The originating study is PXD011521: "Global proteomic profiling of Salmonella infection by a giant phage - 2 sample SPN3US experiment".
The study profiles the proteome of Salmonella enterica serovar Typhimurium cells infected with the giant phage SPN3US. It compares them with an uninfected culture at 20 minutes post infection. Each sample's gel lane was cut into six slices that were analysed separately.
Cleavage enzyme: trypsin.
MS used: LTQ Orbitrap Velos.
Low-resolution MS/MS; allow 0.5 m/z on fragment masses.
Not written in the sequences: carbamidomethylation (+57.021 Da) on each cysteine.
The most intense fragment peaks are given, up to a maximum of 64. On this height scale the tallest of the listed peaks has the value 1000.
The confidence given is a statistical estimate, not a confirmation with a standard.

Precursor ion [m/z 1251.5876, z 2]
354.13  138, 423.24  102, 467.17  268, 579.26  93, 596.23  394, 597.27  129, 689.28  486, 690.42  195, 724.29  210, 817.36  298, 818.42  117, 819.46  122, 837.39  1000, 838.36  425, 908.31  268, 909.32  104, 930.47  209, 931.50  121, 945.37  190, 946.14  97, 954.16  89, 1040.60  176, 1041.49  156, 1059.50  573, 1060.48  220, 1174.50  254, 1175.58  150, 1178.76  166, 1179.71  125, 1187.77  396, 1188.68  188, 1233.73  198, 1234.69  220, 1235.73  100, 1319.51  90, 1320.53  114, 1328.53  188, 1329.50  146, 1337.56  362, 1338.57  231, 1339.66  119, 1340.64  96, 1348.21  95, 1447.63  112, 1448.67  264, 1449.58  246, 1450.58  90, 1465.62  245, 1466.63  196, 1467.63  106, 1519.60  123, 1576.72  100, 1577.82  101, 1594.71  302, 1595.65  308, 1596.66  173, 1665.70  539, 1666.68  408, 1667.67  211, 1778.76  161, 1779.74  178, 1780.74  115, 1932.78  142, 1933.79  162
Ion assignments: y3 +FEK 423.24, y5 +HE 689.28, y6 +K 817.36, y7 +L 930.47, y8 +E 1059.50, y9 +D 1174.50, y10 +Y 1337.56, y11 +Q 1465.62, y12 +E 1594.71, y13 +A 1665.70, y14 +L 1778.76, y15 2+ +Q 954.16, b3 +(-17.03)-QNQ 354.13, b4 +L 467.17, b5 +E 596.23, b6 +Q 724.29, b7 +L 837.39, b8 +A 908.31, b11 +EQY 1328.53, b17 2+ 1040.60, y10-NH3 1320.53, y11-H2O 1447.63, y11-NH3 1448.67, y12-H2O 1576.72, b5-NH3 579.26, b7-H2O 819.46, b16-H2O 1932.78, b5 iso1 597.27, y5 iso1 690.42, y6 iso1 818.42, b7 iso1 838.36, b8 iso1 909.32, y7 iso1 931.50, y8 iso1 1060.48, y9 iso1 1175.58, b11 iso1 1329.50, y10 iso1 1338.57, y11-NH3 iso1 1449.58, y11 iso1 1466.63, y12-H2O iso1 1577.82, y12 iso1 1595.65, y13 iso1 1666.68, y14 iso1 1779.74, b16-H2O iso1 1933.79
Peptide: (-17.03)-QNQLEQLAEQYDELKHEFEK
Estimated confidence: confident
Alternative assignments: nothing close
Modified residues: cyclisation to pyroglutamate on the N-terminus; Calculated monoisotopic mass: 2501.1710 Da; Error: -4.2 ppm; Share of listed intensity explained: 78%; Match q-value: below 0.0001; Neutral mass: 2501.161 Da; Order not shown by the fragments: Q1-Q3, H16-E17, F18-K20